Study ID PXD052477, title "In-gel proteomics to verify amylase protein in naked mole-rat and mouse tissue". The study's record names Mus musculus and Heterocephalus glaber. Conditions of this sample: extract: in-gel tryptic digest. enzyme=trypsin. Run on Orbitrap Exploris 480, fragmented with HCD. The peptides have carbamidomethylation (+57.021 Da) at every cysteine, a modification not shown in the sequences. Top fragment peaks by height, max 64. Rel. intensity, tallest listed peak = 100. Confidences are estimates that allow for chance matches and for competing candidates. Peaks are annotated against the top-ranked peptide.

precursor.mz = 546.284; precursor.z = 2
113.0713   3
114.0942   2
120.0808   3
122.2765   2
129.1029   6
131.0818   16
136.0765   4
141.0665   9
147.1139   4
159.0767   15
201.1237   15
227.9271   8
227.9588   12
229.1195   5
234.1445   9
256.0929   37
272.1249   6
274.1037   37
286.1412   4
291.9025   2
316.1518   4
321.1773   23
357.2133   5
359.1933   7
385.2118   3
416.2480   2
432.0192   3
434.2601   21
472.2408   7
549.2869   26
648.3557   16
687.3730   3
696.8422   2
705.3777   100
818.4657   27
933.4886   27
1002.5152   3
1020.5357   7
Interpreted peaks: 147.1139 y1; 234.1445 y2; 321.1773 y3; 434.2601 y4; 549.2869 y5; 648.3557 y6; 705.3777 y7; 818.4657 y8; 933.4886 y9; 159.0767 b2; 274.1037 b3; 129.1029 y1-H2O; 416.2480 y4-H2O; 687.3730 y7-H2O; 1002.5152 y10-H2O; 141.0665 b2-H2O; 256.0929 b3-H2O; 131.0818 a2; 201.1237 LS internal; 229.1195 DL internal; 272.1249 GVD internal; 286.1412 DLG internal; 316.1518 SDL internal
Best candidate: ASDLGVDLSSK, 99%
PTMs: none
Calculated mass: 1090.5506 Da
Intensity explained: 86%
Residues whose order the peaks leave open: A1-S2